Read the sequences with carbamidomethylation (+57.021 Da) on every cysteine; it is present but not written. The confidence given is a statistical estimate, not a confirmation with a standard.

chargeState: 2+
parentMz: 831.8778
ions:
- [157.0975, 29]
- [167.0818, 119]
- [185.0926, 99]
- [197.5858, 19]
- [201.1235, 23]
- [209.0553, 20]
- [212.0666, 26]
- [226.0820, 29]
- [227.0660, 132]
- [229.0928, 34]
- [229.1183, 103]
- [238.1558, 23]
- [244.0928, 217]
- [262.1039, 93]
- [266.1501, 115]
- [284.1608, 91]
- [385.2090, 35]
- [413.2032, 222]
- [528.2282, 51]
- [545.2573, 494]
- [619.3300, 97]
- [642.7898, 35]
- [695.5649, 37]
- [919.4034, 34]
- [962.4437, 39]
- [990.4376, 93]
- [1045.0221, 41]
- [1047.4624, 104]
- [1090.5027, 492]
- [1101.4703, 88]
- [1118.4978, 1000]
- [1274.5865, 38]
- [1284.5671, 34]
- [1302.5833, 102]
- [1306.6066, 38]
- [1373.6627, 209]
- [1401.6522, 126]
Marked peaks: {"y2 +EN": 262.1039, "y5 +PSV": 545.2573, "y13": 1306.6066, "b2 +NN": 229.0928, "b8": 919.4034, "b9 +A": 990.4376, "b10 +G": 1047.4624, "b11 +A": 1118.4978, "b13 +PS": 1302.5833, "b14 +V": 1401.6522, "y2-H2O": 244.0928, "y5-NH3": 528.2282, "b2-NH3": 212.0666, "b11-NH3": 1101.4703, "b13-H2O": 1284.5671, "b13-H2O^2": 642.7898, "a9": 962.4437, "a11": 1090.5027, "a13": 1274.5865, "a14": 1373.6627, "internal-PS-CO": 157.0975, "internal-PS-H2O": 167.0818, "internal-PS": 185.0926, "internal-VE-CO": 201.1235, "internal-VE": 229.1183, "internal-PSV-H2O": 266.1501, "internal-PSV": 284.1608, "internal-PSVE": 413.2032}
Leading candidate: NNQDFRGSAGAPSVEN (confident)
Modified residues: none
Monoisotopic mass: 1661.7394 Da
Explained intensity: 91%
Bonds covered: 8 of 15
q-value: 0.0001
Source protein: Protein phosphatase 1A (Ppm1a, P49443)
Location: 81-96
Measured neutral mass: 1661.741 Da
Order not fixed by the main ion series: D4-S8, P12-S13, E15-N16

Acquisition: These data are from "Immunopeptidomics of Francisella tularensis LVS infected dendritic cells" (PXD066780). Take into account that no protease digestion was applied to these peptides. The instrument used was Q Exactive.